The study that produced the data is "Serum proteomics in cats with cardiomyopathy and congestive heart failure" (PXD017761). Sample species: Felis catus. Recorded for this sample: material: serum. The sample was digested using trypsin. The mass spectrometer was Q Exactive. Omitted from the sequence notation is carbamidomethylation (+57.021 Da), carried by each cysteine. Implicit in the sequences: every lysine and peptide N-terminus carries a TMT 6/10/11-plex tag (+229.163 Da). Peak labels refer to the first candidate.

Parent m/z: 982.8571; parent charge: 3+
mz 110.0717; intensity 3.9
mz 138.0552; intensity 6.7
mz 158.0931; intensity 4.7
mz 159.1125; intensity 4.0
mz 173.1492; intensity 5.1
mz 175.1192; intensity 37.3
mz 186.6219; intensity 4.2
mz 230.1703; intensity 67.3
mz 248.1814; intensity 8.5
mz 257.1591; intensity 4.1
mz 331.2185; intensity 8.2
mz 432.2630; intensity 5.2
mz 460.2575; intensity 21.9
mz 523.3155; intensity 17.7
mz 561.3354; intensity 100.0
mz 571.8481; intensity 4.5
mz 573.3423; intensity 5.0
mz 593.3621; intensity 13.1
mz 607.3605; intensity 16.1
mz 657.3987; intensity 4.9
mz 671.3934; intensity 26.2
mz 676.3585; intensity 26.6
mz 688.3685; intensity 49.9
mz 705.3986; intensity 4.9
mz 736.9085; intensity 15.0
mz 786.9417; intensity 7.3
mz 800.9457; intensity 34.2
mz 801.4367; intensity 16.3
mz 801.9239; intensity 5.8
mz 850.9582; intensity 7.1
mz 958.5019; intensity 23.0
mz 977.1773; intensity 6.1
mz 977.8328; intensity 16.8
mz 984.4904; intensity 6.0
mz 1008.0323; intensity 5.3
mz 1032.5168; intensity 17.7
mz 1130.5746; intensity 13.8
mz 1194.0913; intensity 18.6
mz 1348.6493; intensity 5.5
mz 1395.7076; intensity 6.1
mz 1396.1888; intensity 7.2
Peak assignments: 175.1192 = y1+ +R; 561.3354 = y5+; 331.2185 = b1+ +T; 460.2575 = b2+ +E; 573.3423 = b3+ +I; 688.3685 = b4+ +D; 523.3155 = b5++ +K; 571.8481 = b6++ +P; 607.3605 = b7++ +A; 671.3934 = b8++ +Q; 736.9085 = b9++ +M; 800.9457 = b10++ +Q; 958.5019 = b13++ +VTD; 1008.0323 = b14++ +V; 158.0931 = y1-NH3+; 257.1591 = y2-NH3+; 432.2630 = a2+; 977.1773 = precursor-NH3+++; 230.1703 = intact tag
Peptide candidates:
* TEIDKPAQMQVTDVQENSISVR (prob. 0.99)
Modified residues: only the fixed ones
Molecular formula: C119[13C]8H214N32[15N]2O43S
Monoisotopic mass: 2945.5534 Da
Error: -1.3 ppm
Matched intensity: 68%
Bonds covered: 14 of 21
Protein: Fibronectin (FN1, A0ABI7ZUC0)
Position in protein: 1631-1652
Organism: Felis catus
Order not shown by the fragments: V11-D13, Q15-N17, S18-V21